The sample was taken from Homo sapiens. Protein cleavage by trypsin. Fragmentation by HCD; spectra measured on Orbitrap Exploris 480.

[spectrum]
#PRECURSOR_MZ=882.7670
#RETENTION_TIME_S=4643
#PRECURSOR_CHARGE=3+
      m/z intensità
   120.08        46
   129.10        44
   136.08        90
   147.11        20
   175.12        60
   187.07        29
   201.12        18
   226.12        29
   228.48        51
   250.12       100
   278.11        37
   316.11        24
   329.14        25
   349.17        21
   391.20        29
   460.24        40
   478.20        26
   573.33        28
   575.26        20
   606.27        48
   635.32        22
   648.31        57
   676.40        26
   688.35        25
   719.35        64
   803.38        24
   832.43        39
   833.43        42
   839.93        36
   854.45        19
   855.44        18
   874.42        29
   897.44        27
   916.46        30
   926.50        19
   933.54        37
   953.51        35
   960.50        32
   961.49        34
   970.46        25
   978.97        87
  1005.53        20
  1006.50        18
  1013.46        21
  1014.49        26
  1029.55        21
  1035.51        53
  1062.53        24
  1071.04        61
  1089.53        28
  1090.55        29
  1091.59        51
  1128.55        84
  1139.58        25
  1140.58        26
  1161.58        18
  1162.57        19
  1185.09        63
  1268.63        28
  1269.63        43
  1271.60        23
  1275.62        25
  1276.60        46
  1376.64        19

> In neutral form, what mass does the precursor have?
It comes to 2645.279 Da, via (m/z − 1.00728) × 3.

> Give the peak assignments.
136.08: imm(Y), 175.12: y1, 250.12: a2, 278.11: b2, 391.20: b3, 573.33: y5, 688.35: y6, 803.38: y7, 839.93: y15++, 897.44: y16++, 970.46: y17-NH3++, 978.97: y17++, 1035.51: y18++, 1062.53: y19-NH3++, 1071.04: y19++, 1128.55: y20++, 1185.09: y21++

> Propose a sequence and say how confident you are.
NYLDAIYDVTVVYEGKDDGGQRR
ID confidence: high, 99%

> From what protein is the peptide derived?
1-acyl-sn-glycerol-3-phosphate acyltransferase epsilon (AGPAT5, Q9NUQ2), residues 220 to 242.

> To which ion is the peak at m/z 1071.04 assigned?
The m/z 1071.04 peak is y19++, meaning the last 19 residues (AIYDVTVVYEGKDDGGQRR), charge 2+.

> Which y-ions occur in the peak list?
y1, y5, y6, y7, y15, y16, y17, y18, y19, y20 and y21.

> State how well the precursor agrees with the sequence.
We calculate m/z 882.7647, so the error is +2.6 ppm.